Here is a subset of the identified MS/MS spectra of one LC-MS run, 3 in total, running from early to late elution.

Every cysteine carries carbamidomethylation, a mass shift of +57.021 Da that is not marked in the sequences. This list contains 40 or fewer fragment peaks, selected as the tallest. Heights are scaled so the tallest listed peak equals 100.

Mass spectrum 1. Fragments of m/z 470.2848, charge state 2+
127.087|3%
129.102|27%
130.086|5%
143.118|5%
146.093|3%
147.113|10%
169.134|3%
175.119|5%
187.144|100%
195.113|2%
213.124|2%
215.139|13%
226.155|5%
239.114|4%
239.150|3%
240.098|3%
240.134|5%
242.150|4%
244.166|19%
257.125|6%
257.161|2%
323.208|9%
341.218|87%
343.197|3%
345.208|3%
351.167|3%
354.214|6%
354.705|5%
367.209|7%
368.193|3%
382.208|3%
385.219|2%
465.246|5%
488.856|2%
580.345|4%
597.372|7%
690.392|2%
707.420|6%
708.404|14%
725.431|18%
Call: TLQQKPPK (confident, 99%)
Elemental formula: C42H74N12O12
Observed mass: 938.555 Da
Peak assignments: 147.113 y1, 244.166 y2, 341.218 y3, 597.372 y5, 725.431 y6, 215.139 b2, 343.197 b3, 129.102 y1-H2O, 130.086 y1-NH3, 226.155 y2-H2O, 323.208 y3-H2O, 580.345 y5-NH3, 708.404 y6-NH3, 354.705 y6-NH3^2, 187.144 a2, 195.113 int. PP, 242.150 int. LQ, 257.125 int. QQ, 257.161 int. QK, 354.214 int. QKP, 385.219 int. QQK

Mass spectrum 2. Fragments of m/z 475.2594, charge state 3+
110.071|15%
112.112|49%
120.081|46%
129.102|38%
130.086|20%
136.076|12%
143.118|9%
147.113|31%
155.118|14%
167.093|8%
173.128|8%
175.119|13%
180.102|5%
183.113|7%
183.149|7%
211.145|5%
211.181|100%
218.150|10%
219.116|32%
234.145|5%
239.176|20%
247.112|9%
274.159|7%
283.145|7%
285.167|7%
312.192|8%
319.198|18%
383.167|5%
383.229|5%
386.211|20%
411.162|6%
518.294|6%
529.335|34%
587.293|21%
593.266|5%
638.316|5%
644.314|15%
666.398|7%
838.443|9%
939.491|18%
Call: [Acetyl]-VIMVTGDHPITAK (confident, 99%)
Elemental formula: C63H106N16O19S
Observed mass: 1422.756 Da
Peak assignments: 147.113 y1, 218.150 y2, 319.198 y3, 529.335 y5, 666.398 y6, 838.443 y8, 939.491 y9, 386.211 b3, 129.102 y1-H2O, 130.086 y1-NH3, 312.192 int. PIT, 383.229 int. PITA, 411.162 int. TGDH, 110.071 imm. H

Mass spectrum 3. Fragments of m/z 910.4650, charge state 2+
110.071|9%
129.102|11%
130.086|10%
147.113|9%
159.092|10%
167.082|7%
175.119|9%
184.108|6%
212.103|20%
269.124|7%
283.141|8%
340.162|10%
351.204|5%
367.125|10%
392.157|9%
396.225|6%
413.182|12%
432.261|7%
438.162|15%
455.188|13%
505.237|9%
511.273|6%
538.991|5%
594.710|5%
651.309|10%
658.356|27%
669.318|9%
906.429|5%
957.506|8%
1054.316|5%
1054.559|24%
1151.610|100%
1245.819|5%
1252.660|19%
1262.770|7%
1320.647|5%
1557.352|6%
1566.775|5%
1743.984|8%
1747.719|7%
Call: DGPNALTPPPTTPEWVK (probable, 90%)
Elemental formula: C83H126N20O26
Observed mass: 1818.915 Da
Peak assignments: 147.113 y1, 432.261 y3, 658.356 y5, 957.506 y8, 1054.559 y9, 1151.610 y10, 1252.660 y11, 455.188 b5, 669.318 b7, 129.102 y1-H2O, 130.086 y1-NH3, 367.125 b4-NH3, 438.162 b5-NH3, 651.309 b7-H2O, 184.108 int. PN-CO, 212.103 int. PN, 269.124 int. GPN, 283.141 int. PNA, 340.162 int. GPNA, 396.225 int. PNAL, 413.182 int. PEW, 159.092 imm. W

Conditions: The sample material stems from Homo sapiens. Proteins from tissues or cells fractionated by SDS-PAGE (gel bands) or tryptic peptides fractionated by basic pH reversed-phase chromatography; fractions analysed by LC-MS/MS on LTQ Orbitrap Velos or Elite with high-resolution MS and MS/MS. Experimental condition: clinical group: histologically normal; time: adult; material: frontal cortex; extract: SDS-PAGE gel protein fractionation; method: gel fractionation, LTQ Orbitrap Elite; fraction: 09. The protease here was trypsin. Ions fragmented via HCD.